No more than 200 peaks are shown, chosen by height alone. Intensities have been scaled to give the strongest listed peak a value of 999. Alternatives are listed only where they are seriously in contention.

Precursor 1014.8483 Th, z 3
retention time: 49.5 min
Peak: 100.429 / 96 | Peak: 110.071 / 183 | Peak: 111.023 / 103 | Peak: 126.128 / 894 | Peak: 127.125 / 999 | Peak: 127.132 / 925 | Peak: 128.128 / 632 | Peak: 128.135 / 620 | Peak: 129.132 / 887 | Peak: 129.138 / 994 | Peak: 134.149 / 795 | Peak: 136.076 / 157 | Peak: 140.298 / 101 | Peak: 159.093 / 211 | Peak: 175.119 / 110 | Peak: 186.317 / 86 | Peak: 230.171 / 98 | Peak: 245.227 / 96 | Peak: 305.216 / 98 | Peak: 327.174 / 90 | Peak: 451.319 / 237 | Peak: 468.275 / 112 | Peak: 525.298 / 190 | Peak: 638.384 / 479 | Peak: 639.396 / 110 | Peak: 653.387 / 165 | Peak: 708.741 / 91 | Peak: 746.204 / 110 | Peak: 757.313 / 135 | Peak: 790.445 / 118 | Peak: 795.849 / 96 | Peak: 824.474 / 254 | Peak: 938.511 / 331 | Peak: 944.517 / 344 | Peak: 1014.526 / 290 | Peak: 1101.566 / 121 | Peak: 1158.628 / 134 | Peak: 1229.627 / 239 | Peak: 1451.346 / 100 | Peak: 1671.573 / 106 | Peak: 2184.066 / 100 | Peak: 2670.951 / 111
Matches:
#1 (tmtpro)-GYIWNYGAIPQTWEDPGHSDK(tmtpro) (very high)
Modifications: a TMTpro tag on the N-terminus and a TMTpro tag on K21
Theoretical neutral mass: 3041.5169 Da
Precursor mass error: +2.0 ppm
Intensity explained: 82%
Cleavages seen: 10 of 20
From protein: Inorganic pyrophosphatase (Ppa1, Q9D819)
Protein positions: 89-109
Neutral mass: 3041.523 Da
Stretches of unproven order: G1-Y2, G7-A8, I9-D15, P16-G17, S19-D20
Peak annotations: imm. H at 110.071; reporter ion at 126.128; reporter ion at 127.125; reporter ion at 127.132; reporter ion at 128.128; reporter ion at 128.135; reporter ion at 129.132; reporter ion at 129.138; reporter ion at 134.149; imm. Y at 136.076; imm. W at 159.093; cleaved tag at 305.216; y1+ at 451.319; b2+ at 525.298; b3+ at 638.384; y3+ at 653.387; internal PQTWED at 757.313; y4+ at 790.445; b4+ at 824.474; b5+ at 938.511; y6+ at 944.517; b6+ at 1101.566; b8+ at 1229.627

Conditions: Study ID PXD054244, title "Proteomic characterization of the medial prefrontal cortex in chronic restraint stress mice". The sample comes from Mus musculus. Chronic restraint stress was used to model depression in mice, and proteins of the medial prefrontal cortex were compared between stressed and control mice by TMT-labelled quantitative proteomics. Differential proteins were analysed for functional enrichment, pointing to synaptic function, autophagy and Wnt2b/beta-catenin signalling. The sample: material: medial prefrontal cortex. Enzyme used for proteolysis: trypsin. Note that the instrument was Orbitrap Fusion Lumos.